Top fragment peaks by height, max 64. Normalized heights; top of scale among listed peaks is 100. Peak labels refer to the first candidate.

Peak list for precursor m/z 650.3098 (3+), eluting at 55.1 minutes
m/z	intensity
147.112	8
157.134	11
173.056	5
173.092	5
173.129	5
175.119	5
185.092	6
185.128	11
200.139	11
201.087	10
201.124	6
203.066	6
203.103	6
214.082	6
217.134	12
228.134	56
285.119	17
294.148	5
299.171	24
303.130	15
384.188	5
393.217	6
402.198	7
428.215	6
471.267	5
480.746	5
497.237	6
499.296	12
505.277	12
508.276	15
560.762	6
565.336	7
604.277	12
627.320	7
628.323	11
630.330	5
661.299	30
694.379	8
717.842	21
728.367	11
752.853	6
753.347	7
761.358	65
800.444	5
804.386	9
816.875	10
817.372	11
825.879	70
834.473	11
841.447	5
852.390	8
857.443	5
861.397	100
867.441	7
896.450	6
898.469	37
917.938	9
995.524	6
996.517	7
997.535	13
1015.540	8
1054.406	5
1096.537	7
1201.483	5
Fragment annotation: y1 +R 175.119, y5 505.277, y8 +PSD 804.386, y9^2 +R 480.746, y10^2 +C[+57.0215] 560.762, y11^2 +S 604.277, y12^2 +N 661.299, y13^2 +L 717.842, y14^2 +S 761.358, y15^2 +E 825.879, y16^2 +A 861.397, y17^2 +I 917.938, b2 +[+43.0058]-AI 228.134, b3 +A 299.171, b4 +E 428.215, y15-H2O^2 816.875, y15-NH3^2 817.372, y16-H2O^2 852.390, b5-H2O 497.237, a2 200.139, internal IA-CO 157.134, internal AT 173.092, internal SL-CO 173.129, internal PS 185.092, internal IA 185.128, internal AE 201.087, internal SL 201.124, internal SD 203.066, internal SLNS 402.198
Putative peptide: [+43.0058]-AIAESLNSC[+57.0215]RPSDASATR 0.99
PTMs: carbamylation on the N-terminus and carbamidomethylation on C9; Calculated mass: 1947.9069 Da; Precursor mass error: +0.4 ppm; Matched intensity: 64%; Protein match: BRCA1-A complex subunit RAP80 (UIMC1, Q96RL1); Species: Homo sapiens; Precursor neutral mass: 1947.908 Da; Residues the ladder does not order: P11-D13, A14-T17

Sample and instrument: organism=Homo sapiens. Proteolysis was carried out with trypsin. Peptide fragmentation: HCD.